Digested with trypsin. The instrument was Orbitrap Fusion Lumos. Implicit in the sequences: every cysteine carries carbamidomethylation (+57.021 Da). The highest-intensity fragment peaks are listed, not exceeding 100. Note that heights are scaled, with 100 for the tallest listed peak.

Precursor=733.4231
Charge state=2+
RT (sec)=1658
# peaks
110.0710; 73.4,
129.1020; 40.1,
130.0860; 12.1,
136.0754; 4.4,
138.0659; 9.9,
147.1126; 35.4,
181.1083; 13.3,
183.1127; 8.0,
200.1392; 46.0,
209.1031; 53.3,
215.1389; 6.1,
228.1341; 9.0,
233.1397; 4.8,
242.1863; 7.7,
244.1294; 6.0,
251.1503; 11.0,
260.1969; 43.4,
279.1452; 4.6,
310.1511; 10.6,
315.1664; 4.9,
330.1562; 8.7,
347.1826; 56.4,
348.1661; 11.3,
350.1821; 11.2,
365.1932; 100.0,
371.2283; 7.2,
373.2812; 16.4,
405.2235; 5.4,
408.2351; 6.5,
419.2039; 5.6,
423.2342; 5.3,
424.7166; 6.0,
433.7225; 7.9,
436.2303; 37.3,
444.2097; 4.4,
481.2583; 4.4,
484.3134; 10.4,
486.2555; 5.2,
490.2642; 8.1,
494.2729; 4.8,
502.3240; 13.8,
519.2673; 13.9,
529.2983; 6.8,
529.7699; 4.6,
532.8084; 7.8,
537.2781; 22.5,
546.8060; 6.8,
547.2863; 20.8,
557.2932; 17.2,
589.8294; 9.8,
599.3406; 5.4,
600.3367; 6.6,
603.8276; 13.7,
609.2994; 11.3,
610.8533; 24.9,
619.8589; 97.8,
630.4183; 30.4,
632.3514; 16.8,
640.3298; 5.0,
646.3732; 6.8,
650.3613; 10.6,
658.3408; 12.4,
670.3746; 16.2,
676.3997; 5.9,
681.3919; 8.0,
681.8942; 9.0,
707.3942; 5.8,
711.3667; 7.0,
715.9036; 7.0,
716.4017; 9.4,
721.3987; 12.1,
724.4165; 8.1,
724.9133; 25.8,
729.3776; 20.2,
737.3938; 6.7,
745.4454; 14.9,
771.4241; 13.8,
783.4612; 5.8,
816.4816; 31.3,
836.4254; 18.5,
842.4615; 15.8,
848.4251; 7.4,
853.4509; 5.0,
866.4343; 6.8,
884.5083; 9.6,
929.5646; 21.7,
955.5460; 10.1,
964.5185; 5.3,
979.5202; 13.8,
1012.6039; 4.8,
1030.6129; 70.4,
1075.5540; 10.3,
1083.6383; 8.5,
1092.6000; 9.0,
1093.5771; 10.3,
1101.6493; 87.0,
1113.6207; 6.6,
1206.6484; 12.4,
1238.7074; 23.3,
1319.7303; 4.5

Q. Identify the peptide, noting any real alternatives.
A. NLHATIADKEILK
Chance of being right: 0.99

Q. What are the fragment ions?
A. 110.07 immonium H, 129.10 y(1)-H2O, 130.09 y(1)-NH3, 147.11 y(1), 181.11 HA-CO internal, 200.14 a(2), 209.10 HA internal, 215.14 TI internal, 228.13 b(2), 242.19 y(2)-H2O, 244.13 DK internal, 251.15 LH internal, 260.20 y(2), 310.15 HAT internal, 315.17 ADK internal, 347.18 b(3)-H2O, 348.17 b(3)-NH3, 365.19 b(3), 371.23 KEI internal, 373.28 y(3), 408.24 a(4), 419.20 b(4)-NH3, 423.23 LHAT internal, 436.23 b(4), 444.21 ADKE internal, 484.31 y(4)-H2O, 486.26 DKEI internal, 502.32 y(4), 519.27 b(5)-H2O, 537.28 b(5), 547.29 b(10)++, 603.83 b(11)++, 610.85 y(11)-H2O++, 619.86 y(11)++, 630.42 y(5), 632.35 b(6)-H2O, 650.36 b(6), 676.40 y(12)++, 721.40 b(7), 724.42 precursor-H2O++, 724.91 precursor-NH3++, 745.45 y(6), 816.48 y(7), 836.43 b(8), 929.56 y(8), 964.52 b(9), 1012.60 y(9)-H2O, 1030.61 y(9), 1075.55 b(10)-H2O, 1083.64 y(10)-H2O, 1101.65 y(10), 1206.65 b(11), 1238.71 y(11), 1319.73 b(12)